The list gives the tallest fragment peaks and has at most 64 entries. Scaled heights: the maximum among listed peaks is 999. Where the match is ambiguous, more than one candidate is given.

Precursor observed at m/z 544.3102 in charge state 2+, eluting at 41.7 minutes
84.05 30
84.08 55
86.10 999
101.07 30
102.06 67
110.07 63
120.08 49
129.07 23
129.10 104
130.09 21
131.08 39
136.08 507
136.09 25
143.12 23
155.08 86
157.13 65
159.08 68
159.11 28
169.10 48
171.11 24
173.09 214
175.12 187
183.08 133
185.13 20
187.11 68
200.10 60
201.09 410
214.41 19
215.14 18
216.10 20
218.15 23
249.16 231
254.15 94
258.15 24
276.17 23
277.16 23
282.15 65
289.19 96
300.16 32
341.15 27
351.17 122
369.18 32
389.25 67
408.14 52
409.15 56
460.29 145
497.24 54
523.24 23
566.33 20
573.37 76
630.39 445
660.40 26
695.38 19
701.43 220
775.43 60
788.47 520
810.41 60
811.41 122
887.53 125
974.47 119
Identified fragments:
175.12,y1 +R
276.17,y2 +T
389.25,y3 +L
460.29,y4 +A
573.37,y5 +L
630.39,y6 +G
701.43,y7 +A
788.47,y8 +S
887.53,y9 +V
201.09,b2 +EA
300.16,b3 +V
183.08,b2-H2O
282.15,b3-H2O
369.18,b4-H2O
497.24,b6-H2O
102.06,a1
173.09,a2
101.07,int(AG-CO)
129.07,int(AG)
131.08,int(SA-CO)
143.12,int(AV-CO)
157.13,int(LA-CO)
159.08,int(SA)
159.11,int(VS-CO)
169.10,int(VS-H2O)
171.11,int(AV)
185.13,int(LA)
187.11,int(VS)
215.14,int(LT)
216.10,int(SAG)
258.15,int(AVS)
84.05,Imm-E-H2O
86.10,Imm-L/I
Interpretation: EAVSAGLALTR [0.99]
Calculated monoisotopic mass: 1086.6033 Da | Precursor mass error: +2.3 ppm | Bonds covered: 9 of 10 | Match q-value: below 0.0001

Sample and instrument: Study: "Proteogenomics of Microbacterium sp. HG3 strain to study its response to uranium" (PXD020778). Species: Microbacterium sp. Sample details: strain: HG3. The digestion used trypsin. Analysis was carried out on Q Exactive HF.